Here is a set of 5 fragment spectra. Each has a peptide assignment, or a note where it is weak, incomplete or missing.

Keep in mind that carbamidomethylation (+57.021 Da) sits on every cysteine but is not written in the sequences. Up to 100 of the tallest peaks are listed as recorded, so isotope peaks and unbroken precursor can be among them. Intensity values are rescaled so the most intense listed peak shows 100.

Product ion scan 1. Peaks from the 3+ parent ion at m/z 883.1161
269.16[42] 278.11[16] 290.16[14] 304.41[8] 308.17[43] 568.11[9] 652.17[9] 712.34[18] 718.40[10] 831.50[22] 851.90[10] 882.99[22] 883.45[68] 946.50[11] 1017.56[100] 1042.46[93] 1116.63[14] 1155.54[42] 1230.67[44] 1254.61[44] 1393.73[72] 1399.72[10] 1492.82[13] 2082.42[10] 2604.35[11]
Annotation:
m/z 718.40: y(7)
m/z 831.50: y(8)
m/z 1017.56: y(10)
m/z 1116.63: y(11)
m/z 1230.67: y(12)
m/z 1393.73: y(13)
m/z 1492.82: y(14)
m/z 308.17: b(3)
m/z 712.34: b(7)
m/z 1042.46: b(10)
m/z 1155.54: b(11)
m/z 1254.61: b(12)
m/z 290.16: b(3)-H2O
m/z 278.11: internal-YN
Likeliest peptide: GLHPSGYTDNIVYNVADLSGLDAKK, 0.90
Share of listed intensity explained: 72% | Stretches of unproven order: G1-H3, P4-Y7, T8-N10, A16-D17, S19-K25

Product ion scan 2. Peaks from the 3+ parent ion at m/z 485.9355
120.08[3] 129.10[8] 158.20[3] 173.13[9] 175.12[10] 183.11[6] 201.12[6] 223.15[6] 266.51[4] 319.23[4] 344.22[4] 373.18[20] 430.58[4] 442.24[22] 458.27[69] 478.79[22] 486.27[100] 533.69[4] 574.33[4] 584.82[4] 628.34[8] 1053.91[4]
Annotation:
m/z 175.12: y(1)
m/z 478.79: y(8)++
m/z 584.82: y(10)++
m/z 628.34: y(11)++
m/z 201.12: b(2)
m/z 183.11: b(2)-H2O
m/z 173.13: a(2)
m/z 442.24: internal-DRVA
Likeliest peptide: LSSPDVLQDRVAR, 0.90
Share of listed intensity explained: 27% | Stretches of unproven order: L1-S2, P4-D5, V6-A12

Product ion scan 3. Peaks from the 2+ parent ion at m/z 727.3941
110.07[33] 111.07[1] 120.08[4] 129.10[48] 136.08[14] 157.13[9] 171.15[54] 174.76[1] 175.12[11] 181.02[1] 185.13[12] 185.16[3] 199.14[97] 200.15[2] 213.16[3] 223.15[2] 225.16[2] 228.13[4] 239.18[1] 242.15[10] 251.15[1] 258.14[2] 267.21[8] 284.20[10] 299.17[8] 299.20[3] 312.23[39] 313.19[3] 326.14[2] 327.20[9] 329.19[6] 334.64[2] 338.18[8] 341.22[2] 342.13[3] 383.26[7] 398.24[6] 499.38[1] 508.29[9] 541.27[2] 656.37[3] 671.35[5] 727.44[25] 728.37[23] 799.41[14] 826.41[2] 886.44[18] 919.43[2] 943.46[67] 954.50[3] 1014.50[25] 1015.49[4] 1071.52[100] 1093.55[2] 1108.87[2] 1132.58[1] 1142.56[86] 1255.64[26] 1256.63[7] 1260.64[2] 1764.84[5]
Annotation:
m/z 175.12: y(1)
m/z 338.18: y(2)
m/z 508.29: y(4)
m/z 671.35: y(5)
m/z 799.41: y(7)
m/z 886.44: y(8)
m/z 943.46: y(9)
m/z 1014.50: y(10)
m/z 1071.52: y(11)
m/z 1142.56: y(12)
m/z 1255.64: y(13)
m/z 199.14: b(2)
m/z 312.23: b(3)
m/z 383.26: b(4)
m/z 171.15: a(2)
m/z 157.13: internal-IA-CO
m/z 185.13: internal-IA
m/z 185.16: internal-VI-CO
m/z 213.16: internal-VI
m/z 242.15: internal-IAG
m/z 284.20: internal-VIA
m/z 313.19: internal-IAGA
m/z 341.22: internal-VIAG
m/z 136.08: Imm-Y
m/z 200.15: b(2) iso1
Likeliest peptide: VVIAGAGSAGYGIYR, 0.99
Share of listed intensity explained: 73% | Stretches of unproven order: A9-G10, G12-I13

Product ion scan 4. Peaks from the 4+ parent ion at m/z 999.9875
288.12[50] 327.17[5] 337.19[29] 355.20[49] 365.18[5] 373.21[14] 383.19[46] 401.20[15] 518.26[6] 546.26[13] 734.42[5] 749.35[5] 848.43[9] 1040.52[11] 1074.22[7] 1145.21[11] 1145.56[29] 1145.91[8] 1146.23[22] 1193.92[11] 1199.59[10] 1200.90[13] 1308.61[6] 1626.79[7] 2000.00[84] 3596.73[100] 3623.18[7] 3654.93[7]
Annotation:
m/z 749.35: y(6)
m/z 848.43: y(7)
m/z 3596.73: y(31)
m/z 1199.59: y(31)+++
m/z 288.12: b(3)
m/z 401.20: b(4)
m/z 383.19: b(4)-H2O
m/z 546.26: b(5)-H2O
m/z 373.21: a(4)
Likeliest peptide: EGTLYDTVEFVRPDVIALGYDQAHSEKDVAENCKK, 0.60

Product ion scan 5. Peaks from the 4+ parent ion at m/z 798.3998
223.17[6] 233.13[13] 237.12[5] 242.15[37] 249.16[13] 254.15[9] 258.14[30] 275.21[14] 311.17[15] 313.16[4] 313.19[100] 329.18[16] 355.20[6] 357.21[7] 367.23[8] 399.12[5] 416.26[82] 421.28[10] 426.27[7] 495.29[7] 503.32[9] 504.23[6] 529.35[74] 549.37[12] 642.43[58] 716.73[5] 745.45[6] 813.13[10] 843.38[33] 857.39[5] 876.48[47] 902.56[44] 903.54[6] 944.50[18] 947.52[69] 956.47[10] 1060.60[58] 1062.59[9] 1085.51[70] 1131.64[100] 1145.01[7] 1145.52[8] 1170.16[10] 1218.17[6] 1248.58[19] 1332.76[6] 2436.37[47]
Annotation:
m/z 416.26: y(4)
m/z 529.35: y(5)
m/z 642.43: y(6)
m/z 902.56: y(8)
m/z 843.38: b(7)
m/z 956.47: b(8)
m/z 1085.51: b(9)
m/z 1248.58: b(10)
m/z 1145.01: b(18)++
m/z 242.15: internal-GIA
m/z 1145.52: b(18)++ iso1
Likeliest peptide: IVDRDEDLEYLEDYKFMNPYILGIAR, 0.90
Share of listed intensity explained: 39% | Stretches of unproven order: I1-D7, L11-N18, P19-Y20, G23-R26

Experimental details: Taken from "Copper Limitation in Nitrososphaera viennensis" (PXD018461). The sample comes from Nitrososphaera viennensis EN76. Enzyme used for proteolysis: trypsin. The spectra were recorded on Q Exactive Plus. Fragment peaks have been charge-reduced to 1+ wherever their charge could be determined.